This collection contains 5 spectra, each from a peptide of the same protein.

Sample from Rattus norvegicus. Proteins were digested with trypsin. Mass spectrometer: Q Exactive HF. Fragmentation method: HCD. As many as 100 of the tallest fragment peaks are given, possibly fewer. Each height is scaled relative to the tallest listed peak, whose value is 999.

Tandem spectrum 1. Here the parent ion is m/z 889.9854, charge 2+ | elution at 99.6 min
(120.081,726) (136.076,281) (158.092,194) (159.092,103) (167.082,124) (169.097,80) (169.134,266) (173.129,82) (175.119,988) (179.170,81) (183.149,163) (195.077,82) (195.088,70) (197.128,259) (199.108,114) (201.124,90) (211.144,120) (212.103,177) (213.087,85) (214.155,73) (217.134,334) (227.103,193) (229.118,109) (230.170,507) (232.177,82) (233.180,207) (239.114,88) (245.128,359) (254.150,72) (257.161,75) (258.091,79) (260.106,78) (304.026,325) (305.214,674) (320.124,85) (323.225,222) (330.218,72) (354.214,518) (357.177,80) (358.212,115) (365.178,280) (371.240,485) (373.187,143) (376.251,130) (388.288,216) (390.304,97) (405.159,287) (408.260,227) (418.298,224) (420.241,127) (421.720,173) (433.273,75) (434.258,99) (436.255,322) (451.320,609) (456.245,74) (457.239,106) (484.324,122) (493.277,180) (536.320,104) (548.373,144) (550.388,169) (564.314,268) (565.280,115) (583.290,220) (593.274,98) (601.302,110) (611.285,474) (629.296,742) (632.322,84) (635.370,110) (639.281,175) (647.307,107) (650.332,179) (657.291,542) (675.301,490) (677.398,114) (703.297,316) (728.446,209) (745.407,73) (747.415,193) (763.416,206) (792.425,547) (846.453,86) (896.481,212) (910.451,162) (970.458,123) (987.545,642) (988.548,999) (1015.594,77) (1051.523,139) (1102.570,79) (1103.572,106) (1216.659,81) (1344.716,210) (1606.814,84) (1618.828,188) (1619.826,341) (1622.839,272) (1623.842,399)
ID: (tmtpro)-MGALDVC(cam)PFIPVR - 99%
Peak assignments: 175.119 y(1) | 120.081 immonium F | 305.214 cleaved tag | 987.545 y(8) | 792.425 b(5) | 354.214 y(3)-NH3 | 371.240 y(3) | 436.255 b(1) | 405.159 int C(cam)PF | 564.314 b(3) | 408.260 a(1) | 728.446 y(6) | 158.092 y(1)-NH3 | 493.277 b(2) | 1051.523 b(7) | 484.324 y(4) | 358.212 int PFI | 677.398 b(4) | 1103.572 y(9) isotope | 536.320 a(3) | 357.177 int GALD | 1102.570 y(9) | 257.161 y(2)-NH3

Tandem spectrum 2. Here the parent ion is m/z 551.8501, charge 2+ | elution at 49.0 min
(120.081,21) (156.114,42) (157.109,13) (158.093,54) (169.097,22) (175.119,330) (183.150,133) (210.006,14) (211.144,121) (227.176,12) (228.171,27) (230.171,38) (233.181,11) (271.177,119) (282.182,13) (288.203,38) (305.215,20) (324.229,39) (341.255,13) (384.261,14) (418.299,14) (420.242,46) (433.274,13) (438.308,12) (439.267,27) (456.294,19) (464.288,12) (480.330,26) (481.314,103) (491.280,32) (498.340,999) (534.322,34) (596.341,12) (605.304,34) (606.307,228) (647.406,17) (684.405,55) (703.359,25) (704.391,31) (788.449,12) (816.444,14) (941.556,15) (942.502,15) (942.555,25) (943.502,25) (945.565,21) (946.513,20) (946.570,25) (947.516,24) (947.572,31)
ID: (tmtpro)-QTLPAIR - 95%
Peak assignments: 175.119 y(1) | 271.177 y(2)-NH3 | 158.093 y(1)-NH3 | 288.203 y(2) | 534.322 b(2) | 439.267 y(4)-NH3 | 305.215 cleaved tag | 456.294 y(4) | 647.406 b(3) | 157.109 y(1)-H2O | 282.182 int LPA | 433.274 b(1)
Probable second peptide in the scan: (tmtpro)-DADPILR, 2+, precursor 552.32. Ions: 491.280 b(2) | 498.340 y(4) | 606.307 b(3) | 684.405 y(6) | 703.359 b(4) | 816.444 b(5)

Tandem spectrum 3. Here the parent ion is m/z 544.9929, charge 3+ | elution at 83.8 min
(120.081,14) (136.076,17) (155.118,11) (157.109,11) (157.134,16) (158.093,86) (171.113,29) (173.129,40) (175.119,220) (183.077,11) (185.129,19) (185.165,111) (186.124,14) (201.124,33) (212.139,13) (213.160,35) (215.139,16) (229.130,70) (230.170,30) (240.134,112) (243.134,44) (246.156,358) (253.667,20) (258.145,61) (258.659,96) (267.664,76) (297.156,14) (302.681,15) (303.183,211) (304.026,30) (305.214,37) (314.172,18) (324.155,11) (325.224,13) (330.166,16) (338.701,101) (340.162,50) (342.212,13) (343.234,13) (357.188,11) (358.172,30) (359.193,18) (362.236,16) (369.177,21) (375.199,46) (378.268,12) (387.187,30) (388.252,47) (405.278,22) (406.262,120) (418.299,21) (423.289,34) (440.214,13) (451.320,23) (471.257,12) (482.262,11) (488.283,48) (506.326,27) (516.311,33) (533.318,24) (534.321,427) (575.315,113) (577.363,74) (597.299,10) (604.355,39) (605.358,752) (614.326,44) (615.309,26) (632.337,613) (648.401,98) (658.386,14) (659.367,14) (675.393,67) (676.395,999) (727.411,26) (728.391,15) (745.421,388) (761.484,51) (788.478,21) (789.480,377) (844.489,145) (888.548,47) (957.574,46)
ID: (tmtpro)-TQAALVLGSLEAR - 99%
Peak assignments: 676.395 b(4) | 605.358 b(3) | 632.337 y(6) | 534.321 b(2) | 745.421 y(7) | 789.480 b(5) | 246.156 y(2) | 175.119 y(1) | 844.489 y(8) | 406.262 b(1) | 575.315 y(5) | 240.134 int LGS-H2O | 185.165 int LV-CO | 648.401 a(4) | 158.093 y(1)-NH3 | 577.363 a(3) | 229.130 y(2)-NH3 | 258.145 int LGS | 761.484 a(5) | 488.283 y(4) | 888.548 b(6) | 957.574 y(9) | 375.199 y(3) | 243.134 int LE | 614.326 y(6)-H2O | 173.129 int SL-CO | 305.214 cleaved tag | 213.160 int LV | 516.311 b(2)-H2O | 201.124 int SL | 387.187 int GSLE | 358.172 y(3)-NH3 | 171.113 int LG | 506.326 a(2) | 615.309 y(6)-NH3 | 727.411 y(7)-H2O | 185.129 int AL | 314.172 int LEA | 330.166 int SLE | 157.134 int AL-CO | 215.139 int LE-CO | 728.391 y(7)-NH3 | 658.386 b(4)-H2O | 659.367 b(4)-NH3 | 471.257 y(4)-NH3 | 378.268 a(1) | 157.109 y(1)-H2O | 357.188 y(3)-H2O

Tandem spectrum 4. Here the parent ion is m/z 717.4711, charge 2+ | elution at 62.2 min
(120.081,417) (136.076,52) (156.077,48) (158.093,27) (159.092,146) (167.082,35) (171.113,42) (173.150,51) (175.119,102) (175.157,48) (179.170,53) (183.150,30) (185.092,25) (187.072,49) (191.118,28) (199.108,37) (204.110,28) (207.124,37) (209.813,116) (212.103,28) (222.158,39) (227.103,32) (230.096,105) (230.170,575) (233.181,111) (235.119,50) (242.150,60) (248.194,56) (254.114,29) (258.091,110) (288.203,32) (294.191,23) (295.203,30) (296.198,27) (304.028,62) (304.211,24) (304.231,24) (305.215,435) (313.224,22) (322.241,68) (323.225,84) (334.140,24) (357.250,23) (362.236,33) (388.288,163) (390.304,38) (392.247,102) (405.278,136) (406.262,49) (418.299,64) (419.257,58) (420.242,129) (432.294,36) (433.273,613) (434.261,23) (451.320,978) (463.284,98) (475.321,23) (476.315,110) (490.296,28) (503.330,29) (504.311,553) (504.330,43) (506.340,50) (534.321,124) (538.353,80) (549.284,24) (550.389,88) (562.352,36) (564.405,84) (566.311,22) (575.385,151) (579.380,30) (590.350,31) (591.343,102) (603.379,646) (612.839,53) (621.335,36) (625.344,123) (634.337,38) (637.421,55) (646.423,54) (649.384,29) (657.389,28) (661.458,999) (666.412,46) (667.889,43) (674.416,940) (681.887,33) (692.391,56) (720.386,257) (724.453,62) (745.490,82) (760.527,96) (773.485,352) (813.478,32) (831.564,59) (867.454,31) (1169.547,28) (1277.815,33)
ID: (tmtpro)-QAVAVPLK(tmtpro) - 99%
Peak assignments: 661.458 y(3) | 451.320 y(1) | 674.416 b(4) | 603.379 b(3) | 433.273 b(1) | 504.311 b(2) | 305.215 cleaved tag | 773.485 b(5) | 575.385 a(3) | 405.278 a(1) | 476.315 a(2) | 760.527 y(4) | 564.405 y(2) | 745.490 a(5) | 242.150 int AVA | 831.564 y(5) | 646.423 a(4) | 171.113 int AV | 657.389 b(4)-NH3

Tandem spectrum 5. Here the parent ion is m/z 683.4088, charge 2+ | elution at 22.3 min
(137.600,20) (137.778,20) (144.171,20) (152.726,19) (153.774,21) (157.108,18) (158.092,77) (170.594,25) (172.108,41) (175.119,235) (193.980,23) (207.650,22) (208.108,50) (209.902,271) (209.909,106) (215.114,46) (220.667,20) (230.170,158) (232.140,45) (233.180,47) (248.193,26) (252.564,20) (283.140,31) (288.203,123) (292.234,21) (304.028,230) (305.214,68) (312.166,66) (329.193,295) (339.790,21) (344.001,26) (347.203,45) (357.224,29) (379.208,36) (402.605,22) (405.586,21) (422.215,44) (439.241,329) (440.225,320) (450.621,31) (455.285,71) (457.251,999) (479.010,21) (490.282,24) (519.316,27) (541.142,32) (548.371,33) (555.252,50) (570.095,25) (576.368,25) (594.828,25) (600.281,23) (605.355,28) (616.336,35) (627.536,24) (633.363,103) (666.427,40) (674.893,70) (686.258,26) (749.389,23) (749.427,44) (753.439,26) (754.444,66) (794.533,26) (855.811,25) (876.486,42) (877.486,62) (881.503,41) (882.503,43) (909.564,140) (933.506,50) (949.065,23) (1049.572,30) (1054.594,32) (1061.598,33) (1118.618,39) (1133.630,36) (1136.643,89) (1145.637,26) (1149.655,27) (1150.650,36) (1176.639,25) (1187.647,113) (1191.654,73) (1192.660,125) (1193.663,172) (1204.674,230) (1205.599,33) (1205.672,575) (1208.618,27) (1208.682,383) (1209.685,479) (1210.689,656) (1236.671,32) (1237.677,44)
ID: (tmtpro)-GK(tmtpro)DQPGR - 95%
Peak assignments: 457.251 y(4) | 439.241 y(4)-H2O | 440.225 y(4)-NH3 | 329.193 y(3) | 175.119 y(1) | 909.564 b(3) | 158.092 y(1)-NH3 | 674.893 parent-NH3++ | 305.214 cleaved tag | 312.166 y(3)-NH3 | 555.252 y(5)-NH3 | 215.114 y(2)-NH3 | 232.140 y(2) | 283.140 int QPG | 519.316 b(4)++ | 794.533 b(2) | 157.108 y(1)-H2O

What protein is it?
Formimidoyltransferase-cyclodeaminase (Ftcd, O88618).

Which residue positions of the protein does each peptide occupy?
MGALDVCPFIPVR (85-97), QTLPAIR (136-142), GKDQPGR (209-215), QAVAVPLK (446-453), TQAALVLGSLEAR (527-539).

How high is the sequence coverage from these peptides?
9% (48 of 541 residues).